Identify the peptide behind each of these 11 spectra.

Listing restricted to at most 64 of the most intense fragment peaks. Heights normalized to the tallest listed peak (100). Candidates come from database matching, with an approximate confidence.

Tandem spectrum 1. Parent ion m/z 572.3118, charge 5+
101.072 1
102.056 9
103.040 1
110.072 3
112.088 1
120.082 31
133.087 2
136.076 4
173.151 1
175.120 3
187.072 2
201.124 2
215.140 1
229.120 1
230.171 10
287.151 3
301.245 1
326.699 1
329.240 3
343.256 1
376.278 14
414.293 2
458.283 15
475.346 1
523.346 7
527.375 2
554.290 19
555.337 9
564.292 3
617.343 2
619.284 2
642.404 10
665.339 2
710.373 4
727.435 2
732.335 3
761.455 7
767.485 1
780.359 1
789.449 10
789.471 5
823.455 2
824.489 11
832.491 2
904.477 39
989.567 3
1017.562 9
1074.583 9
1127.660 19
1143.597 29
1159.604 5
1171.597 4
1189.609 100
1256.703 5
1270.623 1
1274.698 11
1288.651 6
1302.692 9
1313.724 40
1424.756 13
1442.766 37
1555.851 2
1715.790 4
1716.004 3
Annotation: y1 +K[+229.1629] (376.278) | y2 +F (523.346) | y4 +GF (727.435) | y5 +P (824.489) | y7 +FR (1127.660) | y8 +E (1256.703) | y9 +G (1313.724) | y10 +E (1442.766) | y11 +L (1555.851) | b1 +[+229.1629]-V (329.240) | b2 +E (458.283) | b3 +P (555.337) | b5 +PH (789.449) | b6 +D (904.477) | b7 +L (1017.562) | b8 +G (1074.583) | b9 +D (1189.609) | b10 +I (1302.692) | y10-H2O (1424.756) | y18-NH3 2+ (1143.597) | b9-H2O (1171.597) | a1 (301.245) | a5 (761.455) | a7 (989.567) | a10 (1274.698) | int. EG (187.072) | int. DL-CO (201.124) | int. DL (229.120) | E immonium (102.056) | H immonium (110.072) | R-NH3 immonium (112.088) | F immonium (120.082) | cleaved tag (230.171)
Leading candidate: [+229.1629]-VEPPHDLGDILEGEFRPGFFK[+229.1629], 0.99
PTMs: a TMT 6/10/11-plex tag on the N-terminus and a TMT 6/10/11-plex tag on K21; Share of listed intensity explained: 82%; Cleavages seen: 17 of 20; Residues whose order the peaks leave open: P4-H5, F15-R16, G18-F19

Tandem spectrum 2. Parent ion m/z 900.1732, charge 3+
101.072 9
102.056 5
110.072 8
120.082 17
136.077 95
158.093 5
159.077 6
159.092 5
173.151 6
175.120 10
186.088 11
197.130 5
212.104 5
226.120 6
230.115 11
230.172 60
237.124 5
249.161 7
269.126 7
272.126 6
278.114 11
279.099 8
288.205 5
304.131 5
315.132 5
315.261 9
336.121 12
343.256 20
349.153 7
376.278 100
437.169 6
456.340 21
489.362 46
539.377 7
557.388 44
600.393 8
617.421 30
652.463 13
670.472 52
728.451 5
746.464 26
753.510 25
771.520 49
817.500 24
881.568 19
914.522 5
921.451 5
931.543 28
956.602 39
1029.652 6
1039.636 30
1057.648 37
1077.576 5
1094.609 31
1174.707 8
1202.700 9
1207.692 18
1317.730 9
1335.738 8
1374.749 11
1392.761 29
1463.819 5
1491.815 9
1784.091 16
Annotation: y1 +K[+229.1629] (376.278) | y2 +I (489.362) | y3 +Q (617.421) | y4 +E (746.464) | y5 +A (817.500) | y6 +N (931.543) | y7 +Y (1094.609) | y8 +L (1207.692) | b1 +[+229.1629]-I (343.256) | b2 +L (456.340) | b3 +T (557.388) | b4 +I (670.472) | b5 +T (771.520) | b7 +QG (956.602) | b8 +T (1057.648) | b10 +YD (1335.738) | b11 +G (1392.761) | y3-NH3 (600.393) | y4-H2O (728.451) | y6-NH3 (914.522) | y7-NH3 (1077.576) | b3-H2O (539.377) | b4-H2O (652.463) | b5-H2O (753.510) | b6-H2O (881.568) | b8-H2O (1039.636) | b9-H2O (1202.700) | b10-H2O (1317.730) | b11-H2O (1374.749) | a1 (315.261) | a8 (1029.652) | int. QG-CO (158.093) | int. GT (159.077) | int. QG (186.088) | int. TQ-H2O (212.104) | int. TQ (230.115) | int. DGV (272.126) | int. YN (278.114) | int. YD (279.099) | int. NAE (315.132) | int. YDG (336.121) | int. YNA (349.153) | int. GTYD (437.169) | Q immonium (101.072) | E immonium (102.056) | Y immonium (136.077) | cleaved tag (230.172)
Leading candidate: [+229.1629]-ILTITQGTYDGVLYNAEQIK[+229.1629], 0.99
PTMs: a TMT 6/10/11-plex tag on the N-terminus and a TMT 6/10/11-plex tag on K20; Share of listed intensity explained: 89%; Cleavages seen: 17 of 19; Residues whose order the peaks leave open: Q6-G7, Y9-D10

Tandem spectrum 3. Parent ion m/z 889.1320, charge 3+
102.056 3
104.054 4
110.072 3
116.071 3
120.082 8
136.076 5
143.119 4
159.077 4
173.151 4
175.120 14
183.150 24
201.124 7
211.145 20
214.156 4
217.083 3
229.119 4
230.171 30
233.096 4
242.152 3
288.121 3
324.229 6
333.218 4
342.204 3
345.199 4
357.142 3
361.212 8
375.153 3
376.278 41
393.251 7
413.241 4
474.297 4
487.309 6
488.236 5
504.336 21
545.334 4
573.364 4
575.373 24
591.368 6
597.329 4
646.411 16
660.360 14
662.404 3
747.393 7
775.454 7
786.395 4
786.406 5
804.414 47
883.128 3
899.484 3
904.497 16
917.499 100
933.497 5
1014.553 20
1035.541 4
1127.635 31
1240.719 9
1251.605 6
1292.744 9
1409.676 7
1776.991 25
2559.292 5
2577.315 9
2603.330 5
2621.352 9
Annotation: y1 +K[+229.1629] (376.278) | y2 +Q (504.336) | y3 +A (575.373) | y4 +A (646.411) | y5 +E (775.454) | y6 +E (904.497) | b1 +[+229.1629]-M (361.212) | b2 +L (474.297) | b3 +A (545.334) | b4 +D (660.360) | b5 +S (747.393) | b6 +G (804.414) | b7 +L (917.499) | b8 +P (1014.553) | b9 +I (1127.635) | b10 +I (1240.719) | y2-NH3 (487.309) | b6-H2O (786.406) | b7-H2O (899.484) | a1 (333.218) | precursor-H2O 3+ (883.128) | int. SA (159.077) | int. LP-CO (183.150) | int. IS (201.124) | int. LP (211.145) | int. DT (217.083) | int. ADT (288.121) | int. LPI (324.229) | int. SADT (375.153) | int. PIISAD (597.329) | E immonium (102.056) | M immonium (104.054) | cleaved tag (230.171)
Leading candidate: [+229.1629]-MLADSGLPIISADTM[+15.9949]EEAAQK[+229.1629], 0.99
PTMs: a TMT 6/10/11-plex tag on the N-terminus, oxidation on M15 and a TMT 6/10/11-plex tag on K21; Share of listed intensity explained: 74%; Cleavages seen: 16 of 20; Residues whose order the peaks leave open: S11-M15

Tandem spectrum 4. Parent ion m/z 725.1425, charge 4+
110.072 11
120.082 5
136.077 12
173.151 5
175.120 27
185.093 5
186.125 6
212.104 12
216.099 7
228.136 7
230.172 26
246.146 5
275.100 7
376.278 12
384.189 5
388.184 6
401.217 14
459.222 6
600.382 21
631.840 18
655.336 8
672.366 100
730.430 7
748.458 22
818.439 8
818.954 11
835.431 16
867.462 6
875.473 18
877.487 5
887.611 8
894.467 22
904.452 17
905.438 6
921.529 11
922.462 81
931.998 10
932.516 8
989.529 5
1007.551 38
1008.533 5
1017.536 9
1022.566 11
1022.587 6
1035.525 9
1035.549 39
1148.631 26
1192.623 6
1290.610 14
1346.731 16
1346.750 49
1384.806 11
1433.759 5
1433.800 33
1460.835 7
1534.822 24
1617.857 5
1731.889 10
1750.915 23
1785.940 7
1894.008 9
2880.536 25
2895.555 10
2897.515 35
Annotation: y1 +R (175.120) | y3 +PE (401.217) | y5 +YK[+229.1629] (921.529) | y6 +T (1022.587) | y9 +PNL (1346.750) | y10 +S (1433.800) | y12 2+ +TT (818.439) | y13 2+ +N (875.473) | b4 (672.366) | b5 +Y (835.431) | b6 +S (922.462) | b7 +I (1035.549) | b8 +L (1148.631) | b9 2+ +N (631.840) | y3-NH3 (384.189) | b4-NH3 (655.336) | b6-H2O (904.452) | b6-NH3 (905.438) | b7-H2O (1017.536) | a6 (894.467) | a7 (1007.551) | int. SP (185.093) | int. PN (212.104) | int. NT (216.099) | int. LN (228.136) | Y immonium (136.077) | cleaved tag (230.172)
Leading candidate: [+229.1629]-RGNDYSILNTTSPNLTYK[+229.1629]PER, 0.99
PTMs: a TMT 6/10/11-plex tag on the N-terminus and a TMT 6/10/11-plex tag on K18; Share of listed intensity explained: 61%; Cleavages seen: 12 of 20; Residues whose order the peaks leave open: R1-D4, P13-L15, Y17-K18, P19-E20

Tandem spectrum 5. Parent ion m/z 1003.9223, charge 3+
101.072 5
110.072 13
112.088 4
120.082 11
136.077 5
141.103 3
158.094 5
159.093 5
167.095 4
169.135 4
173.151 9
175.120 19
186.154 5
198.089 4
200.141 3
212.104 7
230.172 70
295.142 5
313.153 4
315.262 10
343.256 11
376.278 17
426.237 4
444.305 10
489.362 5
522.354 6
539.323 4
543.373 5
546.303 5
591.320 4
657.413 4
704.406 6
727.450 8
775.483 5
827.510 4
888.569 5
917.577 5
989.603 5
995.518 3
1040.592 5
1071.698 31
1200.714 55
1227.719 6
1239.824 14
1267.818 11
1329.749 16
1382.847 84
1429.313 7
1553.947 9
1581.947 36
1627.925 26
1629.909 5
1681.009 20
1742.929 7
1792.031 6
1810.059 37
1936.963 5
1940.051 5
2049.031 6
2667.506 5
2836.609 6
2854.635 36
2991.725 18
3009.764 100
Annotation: y1 +R (175.120) | y6 (775.483) | y7 +L (888.569) | y8 +T (989.603) | y10 +PN (1200.714) | y11 +E (1329.749) | y14 +AQV (1627.925) | y15 +D (1742.929) | y22 (2667.506) | b1 +[+229.1629]-L (343.256) | b2 +T (444.305) | b3 +V (543.373) | b4 +N (657.413) | b6 +GK[+229.1629] (1071.698) | b8 +PV (1267.818) | b9 +D (1382.847) | b10 2+ +A (727.450) | b11 +Q (1581.947) | b12 +V (1681.009) | b13 +E (1810.059) | y1-NH3 (158.094) | y4-NH3 (546.303) | b13-H2O (1792.031) | a1 (315.262) | a8 (1239.824) | a11 (1553.947) | precursor (3009.764) | int. PN (212.104) | int. PNT-H2O (295.142) | int. PNT (313.153) | int. PNTL (426.237) | int. PNTLL (539.323) | Q immonium (101.072) | R-NH3 immonium (112.088) | F immonium (120.082) | cleaved tag (230.172)
Leading candidate: [+229.1629]-LTVNGK[+229.1629]PVDAQVEPNTLLVQFLR, 0.99
PTMs: a TMT 6/10/11-plex tag on the N-terminus and a TMT 6/10/11-plex tag on K6; Share of listed intensity explained: 77%; Cleavages seen: 15 of 22; Residues whose order the peaks leave open: G5-K6, P7-V8, P14-N15, L18-L22

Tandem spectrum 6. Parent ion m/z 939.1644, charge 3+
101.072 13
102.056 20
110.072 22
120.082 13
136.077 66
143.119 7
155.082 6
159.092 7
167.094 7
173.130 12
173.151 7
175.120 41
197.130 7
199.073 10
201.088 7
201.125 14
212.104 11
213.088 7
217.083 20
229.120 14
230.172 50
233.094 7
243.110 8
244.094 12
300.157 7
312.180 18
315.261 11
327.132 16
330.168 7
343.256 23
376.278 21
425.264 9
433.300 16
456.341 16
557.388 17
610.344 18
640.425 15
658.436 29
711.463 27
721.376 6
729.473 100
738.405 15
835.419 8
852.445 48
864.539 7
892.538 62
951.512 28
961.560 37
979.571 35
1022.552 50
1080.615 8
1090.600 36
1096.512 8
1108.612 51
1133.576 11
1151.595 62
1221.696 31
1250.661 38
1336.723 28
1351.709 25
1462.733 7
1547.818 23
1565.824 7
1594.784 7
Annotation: y1 +R (175.120) | y2 +H (312.180) | y3 +I (425.264) | y5 +GQ (610.344) | y6 +Q (738.405) | y7 +N (852.445) | y8 +V (951.512) | y9 +A (1022.552) | y10 +E (1151.595) | y11 +V (1250.661) | y12 +T (1351.709) | y14 +DQ (1594.784) | b1 +[+229.1629]-I (343.256) | b2 +L (456.341) | b3 +T (557.388) | b4 +T (658.436) | b5 +A (729.473) | b6 +Y (892.538) | b7 +S (979.571) | b8 +E (1108.612) | b9 +L (1221.696) | b10 +D (1336.723) | b12 +QT (1565.824) | y6-NH3 (721.376) | y7-NH3 (835.419) | y10-H2O (1133.576) | y13-NH3 (1462.733) | b4-H2O (640.425) | b5-H2O (711.463) | b7-H2O (961.560) | b8-H2O (1090.600) | b12-H2O (1547.818) | a1 (315.261) | a6 (864.539) | a8 (1080.615) | int. TV-CO (173.130) | int. SE-H2O (199.073) | int. EA (201.088) | int. TV (201.125) | int. SE (217.083) | int. LD (229.120) | int. NQ (243.110) | int. DQ (244.094) | int. VEA (300.157) | int. SEL (330.168) | Q immonium (101.072) | E immonium (102.056) | H immonium (110.072) | Y immonium (136.077) | cleaved tag (230.172)
Leading candidate: [+229.1629]-ILTTAYSELDQTVEAVNQGQIHR, 0.99
PTMs: a TMT 6/10/11-plex tag on the N-terminus; Share of listed intensity explained: 90%; Cleavages seen: 21 of 22; Residues whose order the peaks leave open: G19-Q20

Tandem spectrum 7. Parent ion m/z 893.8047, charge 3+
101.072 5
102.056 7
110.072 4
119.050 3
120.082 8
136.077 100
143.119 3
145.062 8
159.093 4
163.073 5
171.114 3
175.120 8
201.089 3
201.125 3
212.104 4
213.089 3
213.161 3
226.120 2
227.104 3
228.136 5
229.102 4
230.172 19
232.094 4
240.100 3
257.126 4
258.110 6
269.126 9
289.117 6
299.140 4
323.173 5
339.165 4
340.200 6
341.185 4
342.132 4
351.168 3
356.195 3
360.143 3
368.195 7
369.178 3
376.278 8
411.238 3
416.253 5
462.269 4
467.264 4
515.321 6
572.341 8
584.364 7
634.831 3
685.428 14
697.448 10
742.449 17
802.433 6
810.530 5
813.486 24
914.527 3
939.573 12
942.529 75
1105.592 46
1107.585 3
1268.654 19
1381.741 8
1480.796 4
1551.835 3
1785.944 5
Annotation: y2 +GS (163.073) | b1 +[+229.1629]-W (416.253) | b2 +V (515.321) | b3 +G (572.341) | b4 +I (685.428) | b5 +G (742.449) | b6 +A (813.486) | b7 +E (942.529) | b8 +Y (1105.592) | b9 +Y (1268.654) | b10 +L (1381.741) | b11 +V (1480.796) | b12 +A (1551.835) | y2-H2O (145.062) | y3-H2O (232.094) | y4-H2O (289.117) | int. GI-CO (143.119) | int. GI (171.114) | int. AE (201.089) | int. PN (212.104) | int. LV (213.161) | int. VQ (228.136) | int. GAE-H2O (240.100) | int. QQ (257.126) | int. GAE (258.110) | int. PNG (269.126) | int. VQQ (356.195) | int. PNGV (368.195) | int. PNGVV (467.264) | Q immonium (101.072) | E immonium (102.056) | Y immonium (136.077) | W immonium (159.093) | cleaved tag (230.172)
Leading candidate: [+229.1629]-WVGIGAEYYLVAPNGVVQQVGSGS, 0.99
PTMs: a TMT 6/10/11-plex tag on the N-terminus; Share of listed intensity explained: 75%; Cleavages seen: 13 of 23; Residues whose order the peaks leave open: P13-S22, G23-S24

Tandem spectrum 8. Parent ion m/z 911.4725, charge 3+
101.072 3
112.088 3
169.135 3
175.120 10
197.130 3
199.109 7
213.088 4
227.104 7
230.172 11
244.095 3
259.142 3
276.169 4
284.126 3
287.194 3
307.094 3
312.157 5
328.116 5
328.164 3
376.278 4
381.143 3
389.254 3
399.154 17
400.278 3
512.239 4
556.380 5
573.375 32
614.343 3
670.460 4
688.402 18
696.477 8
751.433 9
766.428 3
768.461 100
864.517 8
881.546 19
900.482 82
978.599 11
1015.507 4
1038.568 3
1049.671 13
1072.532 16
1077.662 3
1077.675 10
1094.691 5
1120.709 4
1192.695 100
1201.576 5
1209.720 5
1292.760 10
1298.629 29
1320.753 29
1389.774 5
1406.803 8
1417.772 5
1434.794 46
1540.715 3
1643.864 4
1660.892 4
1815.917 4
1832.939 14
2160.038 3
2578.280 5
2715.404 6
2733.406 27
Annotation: y1 +R (175.120) | y2 +T (276.169) | y3 +I (389.254) | y5 +AL (573.375) | y6 +D (688.402) | y8 +PD (900.482) | y9 +D (1015.507) | y10 +G (1072.532) | y11 +E (1201.576) | y12 +P (1298.629) | b1 +[+229.1629]-G (287.194) | b2 +I (400.278) | b3 +R (556.380) | b5 +PD (768.461) | b6 +I (881.546) | b7 +P (978.599) | b8 +V (1077.662) | b9 +D (1192.695) | b10 +Q (1320.753) | b11 +N (1434.794) | b12 2+ +P (766.428) | b13 +E (1660.892) | b15 +GD (1832.939) | b18 +PDD (2160.038) | y2-NH3 (259.142) | b5-NH3 (751.433) | b6-NH3 (864.517) | b11-NH3 (1417.772) | b13-NH3 (1643.864) | b15-NH3 (1815.917) | a8 (1049.671) | a10 (1292.760) | a11 (1406.803) | int. PV-CO (169.135) | int. PV (197.130) | int. PE-CO (199.109) | int. PD (213.088) | int. PE (227.104) | int. DQ (244.095) | int. PEG (284.126) | int. PVD (312.157) | int. DPD (328.116) | int. PEGD (399.154) | int. PDDAL (512.239) | Q immonium (101.072) | R-NH3 immonium (112.088) | cleaved tag (230.172)
Leading candidate: [+229.1629]-GIRPDIPVDQNPEGDPDDALITR, 0.99
PTMs: a TMT 6/10/11-plex tag on the N-terminus; Share of listed intensity explained: 87%; Cleavages seen: 19 of 22; Residues whose order the peaks leave open: P4-D5, P16-D17, A19-L20

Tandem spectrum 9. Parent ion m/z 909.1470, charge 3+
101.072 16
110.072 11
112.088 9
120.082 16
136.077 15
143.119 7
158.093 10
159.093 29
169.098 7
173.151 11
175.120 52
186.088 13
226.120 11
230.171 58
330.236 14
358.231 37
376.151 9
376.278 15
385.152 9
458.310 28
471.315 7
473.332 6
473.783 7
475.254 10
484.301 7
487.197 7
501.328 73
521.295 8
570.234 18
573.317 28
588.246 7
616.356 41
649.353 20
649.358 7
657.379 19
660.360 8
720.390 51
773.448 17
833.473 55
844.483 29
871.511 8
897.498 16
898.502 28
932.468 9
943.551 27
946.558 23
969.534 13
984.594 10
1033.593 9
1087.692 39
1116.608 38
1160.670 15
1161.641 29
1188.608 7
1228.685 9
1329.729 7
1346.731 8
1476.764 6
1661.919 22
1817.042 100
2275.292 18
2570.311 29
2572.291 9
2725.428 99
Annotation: y1 +R (175.120) | y4 +GIR (501.328) | y5 +D (616.356) | y10 (1161.641) | b1 +[+229.1629]-Q (358.231) | b2 +Y (521.295) | b3 +Q (649.353) | b4 +A (720.390) | b5 +L (833.473) | b6 +L (946.558) | b7 +S (1033.593) | y1-NH3 (158.093) | y4-NH3 (484.301) | y8-NH3 (932.468) | a1 (330.236) | int. DLVF (475.254) | Q immonium (101.072) | R-NH3 immonium (112.088) | F immonium (120.082) | Y immonium (136.077) | cleaved tag (230.171)
Leading candidate: [+229.1629]-QYQALLSTESVDLVFADDGIRR, 0.99
PTMs: a TMT 6/10/11-plex tag on the N-terminus; Share of listed intensity explained: 41%; Cleavages seen: 11 of 21; Residues whose order the peaks leave open: T8-D12, L13-D17, G19-R21

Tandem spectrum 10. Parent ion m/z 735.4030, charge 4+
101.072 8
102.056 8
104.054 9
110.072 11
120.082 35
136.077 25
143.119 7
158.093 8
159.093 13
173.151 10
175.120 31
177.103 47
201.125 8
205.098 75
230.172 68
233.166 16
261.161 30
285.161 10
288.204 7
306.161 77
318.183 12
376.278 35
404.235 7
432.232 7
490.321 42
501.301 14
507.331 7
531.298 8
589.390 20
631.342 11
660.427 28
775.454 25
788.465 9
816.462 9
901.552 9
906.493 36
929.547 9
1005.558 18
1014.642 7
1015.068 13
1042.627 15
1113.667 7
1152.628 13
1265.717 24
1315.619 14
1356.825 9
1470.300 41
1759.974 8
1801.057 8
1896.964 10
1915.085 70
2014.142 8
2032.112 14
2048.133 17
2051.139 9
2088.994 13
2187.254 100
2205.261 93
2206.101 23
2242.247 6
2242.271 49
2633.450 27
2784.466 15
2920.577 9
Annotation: y1 +R (175.120) | y2 +M (306.161) | y14 (1896.964) | b2 +[+229.1629]-DR (501.301) | b5 +FPA (816.462) | b6 +L (929.547) | b7 +L (1042.627) | b8 +A (1113.667) | b13 (1915.085) | b14 +V (2014.142) | b16 +LD (2242.271) | b19 +LYD (2633.450) | y1-NH3 (158.093) | b3-NH3 (631.342) | a5 (788.465) | a6 (901.552) | M immonium (104.054) | F immonium (120.082) | Y immonium (136.077) | cleaved tag (230.172)
Leading candidate: [+229.1629]-DRFPALLATNK[+229.1629]NDVLDLYDMR, 0.99
PTMs: a TMT 6/10/11-plex tag on the N-terminus and a TMT 6/10/11-plex tag on K11; Share of listed intensity explained: 35%; Cleavages seen: 10 of 20; Residues whose order the peaks leave open: D1-R2, F3-A5, T9-D13, L15-D16, L17-D19

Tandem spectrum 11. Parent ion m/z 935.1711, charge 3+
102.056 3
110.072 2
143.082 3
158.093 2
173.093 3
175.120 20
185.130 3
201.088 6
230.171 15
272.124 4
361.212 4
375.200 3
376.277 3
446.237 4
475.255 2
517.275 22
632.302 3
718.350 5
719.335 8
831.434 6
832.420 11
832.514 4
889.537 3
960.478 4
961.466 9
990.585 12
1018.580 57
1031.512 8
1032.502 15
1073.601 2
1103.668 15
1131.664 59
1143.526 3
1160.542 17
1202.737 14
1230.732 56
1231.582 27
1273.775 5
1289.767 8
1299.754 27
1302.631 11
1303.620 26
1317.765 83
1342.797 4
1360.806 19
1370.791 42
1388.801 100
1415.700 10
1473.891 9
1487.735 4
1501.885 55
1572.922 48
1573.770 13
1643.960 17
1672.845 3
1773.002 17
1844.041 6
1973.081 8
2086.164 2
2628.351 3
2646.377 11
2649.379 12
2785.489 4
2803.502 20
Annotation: y1 +R (175.120) | y3 +AE (375.200) | y4 +A (446.237) | y5 +A (517.275) | y7 +SN (718.350) | y8 +L (831.434) | y9 +E (960.478) | y10 +A (1031.512) | y13 +AAE (1302.631) | y17 (1672.845) | b1 +[+229.1629]-M (361.212) | b2 +N (475.255) | b3 +K[+229.1629] (832.514) | b4 +G (889.537) | b5 +E (1018.580) | b6 +L (1131.664) | b7 +V (1230.732) | b8 +S (1317.765) | b9 +A (1388.801) | b10 +I (1501.885) | b11 +A (1572.922) | b12 +A (1643.960) | b13 +E (1773.002) | b14 +A (1844.041) | b15 +E (1973.081) | b16 +L (2086.164) | y1-NH3 (158.093) | y11-NH3 (1143.526) | b8-H2O (1299.754) | b9-H2O (1370.791) | a5 (990.585) | a6 (1103.668) | a7 (1202.737) | a8 (1289.767) | a9 (1360.806) | a10 (1473.891) | precursor (2803.502) | int. AA (143.082) | int. AE-CO (173.093) | int. AI (185.130) | int. AE (201.088) | int. AAE (272.124) | E immonium (102.056) | cleaved tag (230.171)
Leading candidate: [+229.1629]-MNK[+229.1629]GELVSAIAAEAELSNAAAER, 0.99
PTMs: a TMT 6/10/11-plex tag on the N-terminus and a TMT 6/10/11-plex tag on K3; Share of listed intensity explained: 81%; Cleavages seen: 20 of 22; Residues whose order the peaks leave open: S17-N18, A21-E22

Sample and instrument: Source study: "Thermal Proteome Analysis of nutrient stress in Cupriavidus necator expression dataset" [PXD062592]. The sample derives from Cupriavidus necator H16. Enzymatic digestion was performed using trypsin. Spectra from Q Exactive. Peaks come from MaxQuant's processed lists, in which most multiply charged fragments are given as 1+.